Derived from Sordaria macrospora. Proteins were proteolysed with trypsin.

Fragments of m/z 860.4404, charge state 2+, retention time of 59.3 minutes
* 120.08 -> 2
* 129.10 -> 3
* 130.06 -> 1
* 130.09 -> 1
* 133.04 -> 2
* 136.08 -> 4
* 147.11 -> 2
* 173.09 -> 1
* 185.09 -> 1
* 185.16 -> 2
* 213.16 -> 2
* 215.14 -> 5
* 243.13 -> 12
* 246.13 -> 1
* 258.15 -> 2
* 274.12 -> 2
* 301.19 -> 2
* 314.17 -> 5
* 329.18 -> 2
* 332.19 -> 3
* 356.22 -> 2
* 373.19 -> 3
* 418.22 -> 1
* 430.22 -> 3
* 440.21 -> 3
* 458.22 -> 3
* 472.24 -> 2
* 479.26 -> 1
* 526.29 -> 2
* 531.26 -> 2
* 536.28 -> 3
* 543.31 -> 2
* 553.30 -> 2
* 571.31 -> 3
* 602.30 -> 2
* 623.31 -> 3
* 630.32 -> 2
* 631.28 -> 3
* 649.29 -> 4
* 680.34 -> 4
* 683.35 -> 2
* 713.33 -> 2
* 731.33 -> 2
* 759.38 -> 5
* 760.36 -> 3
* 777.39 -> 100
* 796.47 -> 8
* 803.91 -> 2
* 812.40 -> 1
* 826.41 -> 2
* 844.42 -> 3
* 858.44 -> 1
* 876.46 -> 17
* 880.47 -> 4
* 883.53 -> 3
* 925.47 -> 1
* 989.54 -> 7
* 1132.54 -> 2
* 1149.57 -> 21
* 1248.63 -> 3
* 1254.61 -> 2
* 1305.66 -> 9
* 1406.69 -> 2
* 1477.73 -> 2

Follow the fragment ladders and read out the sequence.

The neutral mass of the precursor (m/z 860.4404, 2+) is 1718.866 Da.

Start at 19.018 (water plus a proton) and follow the y series from the C-terminus:
y1 147.11: +128.09 = K
y3 332.19: +185.08 = a mass that would fit A + N, or G + Q
y4 479.26: +147.07 = F
y5 536.28: +57.02 = G
y6 623.31: +87.03 = S
y7 680.34: +57.03 = G
y8 777.39: +97.05 = P
y9 876.46: +99.07 = V
y10 989.54: +113.08 = L/I
y11 1149.57: +160.03 = C(+57.02)
y12 1248.63: +99.06 = V
y13 1305.66: +57.03 = G
y15 1477.73: +172.07 = a mass that would fit A + T
Going from the last y ion to the whole peptide (MH+): 242.14 = a mass that would fit E + L/I, or K + N

Here is the b series, read from the N-terminus and starting from a proton (1.007):
b2 243.13: +242.12 = a mass that would fit E + L/I, or K + N
b3 314.17: +71.04 = A
b5 472.24: +158.07 = a mass that would fit A + S, or G + T
b6 571.31: +99.07 = V
b7 731.33: +160.02 = C(+57.02)
b8 844.42: +113.09 = L/I

The complement of y 1305.66 lies 101.05 from b 314.17: T

These steps get as far as [242.12]ATGVC[Carbamidomethyl]LVPGSGF[185.08]K, leaving the gaps open. Each L may be isoleucine.

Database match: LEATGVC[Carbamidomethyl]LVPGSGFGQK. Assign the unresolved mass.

The gap of 242.12 is LE, calculated 242.127.
The gap of 185.08 is GQ, calculated 185.080.
Its calculated mass is 1718.866 Da, and the precursor gives 1718.866.

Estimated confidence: 99%
Fragment matches: [(147.11, "y1 +K"), (332.19, "y3 +GQ"), (479.26, "y4 +F"), (536.28, "y5 +G"), (623.31, "y6 +S"), (680.34, "y7 +G"), (777.39, "y8 +P"), (876.46, "y9 +V"), (989.54, "y10 +L"), (1149.57, "y11 +C[Carbamidomethyl]"), (1248.63, "y12 +V"), (1305.66, "y13 +G"), (1477.73, "y15 +AT"), (803.91, "y16++ +E"), (243.13, "b2 +LE"), (314.17, "b3 +A"), (472.24, "b5 +TG"), (571.31, "b6 +V"), (731.33, "b7 +C[Carbamidomethyl]"), (844.42, "b8 +L"), (129.10, "y1-H2O"), (130.09, "y1-NH3"), (258.15, "y2-NH3"), (759.38, "y8-H2O"), (760.36, "y8-NH3"), (858.44, "y9-H2O"), (430.22, "y9-NH3++"), (1132.54, "y11-NH3"), (553.30, "b6-H2O"), (713.33, "b7-H2O"), (826.41, "b8-H2O"), (925.47, "b9-H2O"), (215.14, "a2"), (173.09, "int AT"), (185.16, "int LV-CO"), (213.16, "int LV"), (246.13, "int C[Carbamidomethyl]L-CO"), (274.12, "int C[Carbamidomethyl]L"), (329.18, "int ATGV"), (373.19, "int VC[Carbamidomethyl]L"), (120.08, "Imm-F"), (133.04, "Imm-C(cam)")]